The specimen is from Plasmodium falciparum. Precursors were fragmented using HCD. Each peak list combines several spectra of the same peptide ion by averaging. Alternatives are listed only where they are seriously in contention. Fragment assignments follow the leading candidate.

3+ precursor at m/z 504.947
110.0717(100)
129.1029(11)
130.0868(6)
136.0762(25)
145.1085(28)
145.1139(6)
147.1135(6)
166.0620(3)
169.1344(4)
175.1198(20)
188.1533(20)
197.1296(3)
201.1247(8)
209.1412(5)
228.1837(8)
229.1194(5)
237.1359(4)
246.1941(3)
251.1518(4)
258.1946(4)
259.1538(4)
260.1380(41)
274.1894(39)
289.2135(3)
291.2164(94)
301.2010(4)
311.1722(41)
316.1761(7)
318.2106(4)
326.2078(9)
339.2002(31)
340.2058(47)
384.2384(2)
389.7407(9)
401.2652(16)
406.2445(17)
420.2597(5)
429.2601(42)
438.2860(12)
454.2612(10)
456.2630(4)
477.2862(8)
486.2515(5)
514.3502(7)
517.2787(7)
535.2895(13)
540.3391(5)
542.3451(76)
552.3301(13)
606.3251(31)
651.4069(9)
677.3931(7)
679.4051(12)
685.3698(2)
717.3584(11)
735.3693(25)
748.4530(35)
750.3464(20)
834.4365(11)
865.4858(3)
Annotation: 291.2164 = y1; 406.2445 = y2; 535.2895 = y3; 606.3251 = y4; 735.3693 = y5; 834.4365 = y6; 486.2515 = y7++; 259.1538 = b1; 316.1761 = b2; 429.2601 = b3; 542.3451 = b4; 679.4051 = b5; 340.2058 = b5++; 389.7407 = b6++; 454.2612 = b7++; 274.1894 = y1-NH3; 517.2787 = y3-H2O; 717.3584 = y5-H2O; 401.2652 = a3; 514.3502 = a4; 651.4069 = a5; 201.1247 = VE-CO internal; 209.1412 = HV-CO internal; 229.1194 = VE internal; 237.1359 = HV internal; 251.1518 = LH internal; 110.0717 = imm. H; 145.1085 = cleaved tag
Candidate sequences:
1) (itraq4)-NGILHVEAEDK(itraq4) (high, 99%)
Formula: C60[13C]6H109N17[15N]2O21
Intensity explained: 64%
Bond coverage: 10 of 10